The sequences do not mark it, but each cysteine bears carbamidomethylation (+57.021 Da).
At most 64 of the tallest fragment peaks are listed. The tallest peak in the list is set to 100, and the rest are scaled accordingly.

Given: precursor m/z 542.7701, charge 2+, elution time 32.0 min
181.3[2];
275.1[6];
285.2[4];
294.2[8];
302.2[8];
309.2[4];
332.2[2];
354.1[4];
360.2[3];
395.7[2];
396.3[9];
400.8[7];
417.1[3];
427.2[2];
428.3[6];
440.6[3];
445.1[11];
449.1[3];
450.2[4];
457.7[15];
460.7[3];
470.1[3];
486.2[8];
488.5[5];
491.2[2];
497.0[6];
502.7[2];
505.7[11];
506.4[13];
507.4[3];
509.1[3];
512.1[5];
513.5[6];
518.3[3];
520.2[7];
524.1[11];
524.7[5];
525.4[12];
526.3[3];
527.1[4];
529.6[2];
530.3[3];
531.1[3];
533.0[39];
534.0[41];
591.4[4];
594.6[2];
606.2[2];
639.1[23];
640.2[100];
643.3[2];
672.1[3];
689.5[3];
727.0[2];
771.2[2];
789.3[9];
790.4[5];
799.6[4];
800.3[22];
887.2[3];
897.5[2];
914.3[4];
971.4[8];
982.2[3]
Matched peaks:
309.2,y2 +QR[+6.0201]
396.3,y3 +S
640.2,y5 +PF
800.3,y6 +C
914.3,y7 +N
457.7,y7++
971.4,y8 +G
486.2,y8++
445.1,b4
524.1,b5-H2O
417.1,a4
534.0,prec-H2O++
Sequences that fit:
1. IGNCPFSQR[+6.0201] (99%)
Molecular formula: C39[13C]6H71N15O14S | Calculated mass: 1083.5227 Da | Precursor error: +2.7 ppm | Backbone bonds with an ion: 6 of 8 | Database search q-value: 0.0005 | Precursor neutral mass: 1083.526 Da | Order not fixed by the main ion series: P5-F6, Q8-R9

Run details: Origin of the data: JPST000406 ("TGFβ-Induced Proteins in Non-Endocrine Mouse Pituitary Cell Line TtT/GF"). Source organism: Mus musculus. The sample: strain: TtT/GF; material: cultured cells; silac mix: vehicle (light) and SB431542 TGFβ receptor I inhibitor (heavy); fraction: fraction 22. Peptides were generated by digestion with trypsin. The experiment used LTQ Orbitrap as its mass spectrometer. Fragment tolerance: 0.5 m/z.